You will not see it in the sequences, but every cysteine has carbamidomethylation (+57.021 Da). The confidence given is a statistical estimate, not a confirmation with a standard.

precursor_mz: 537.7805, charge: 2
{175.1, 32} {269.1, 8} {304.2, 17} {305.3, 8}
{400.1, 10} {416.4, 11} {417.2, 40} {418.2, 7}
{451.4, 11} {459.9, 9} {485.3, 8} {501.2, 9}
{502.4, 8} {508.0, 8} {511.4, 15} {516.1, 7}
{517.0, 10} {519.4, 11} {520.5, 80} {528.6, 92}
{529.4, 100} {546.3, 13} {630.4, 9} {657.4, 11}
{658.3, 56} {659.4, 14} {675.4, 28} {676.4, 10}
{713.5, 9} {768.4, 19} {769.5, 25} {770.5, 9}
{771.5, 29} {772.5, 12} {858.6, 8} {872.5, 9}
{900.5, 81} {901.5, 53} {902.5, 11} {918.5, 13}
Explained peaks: 175.1 is y1 +R, 304.2 is y2 +Q[Deamidated], 417.2 is y3 +I, 546.3 is y4 +E, 675.4 is y5 +E, 416.4 is y6^2+ +R, 918.5 is y7 +S, 459.9 is y7^2+, 658.3 is b6, 771.5 is b7 +I, 900.5 is b8 +Q[Deamidated], 657.4 is y5-H2O, 630.4 is a6, 872.5 is a8, 528.6 is p-H2O^2+, 418.2 is y3 M+1, 659.4 is b6 M+1, 676.4 is y5 M+1, 772.5 is b7 M+1, 901.5 is b8 M+1
Candidates:
1. GVSREEIQ[Deamidated]R (0.99)
Formula: C43H75N15O17; Calculated monoisotopic mass: 1073.5465 Da; Precursor error: -0.1 ppm; Explained intensity: 59%; From protein: Elongation factor Tu (tuf, P33166); Position in protein: 283-291; Neutral mass: 1073.546 Da; Order not shown by the fragments: G1-V2

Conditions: The sample was taken from Bacillus subtilis subsp. subtilis str. 168. The sample: strain: 168 trp+; material: cells (intracellular proteins); extract: Arg-C digest; method: LTQ Orbitrap Elite, CID. MS2 fragmentation method: CID. Fragment m/z values are accurate only to about 0.5.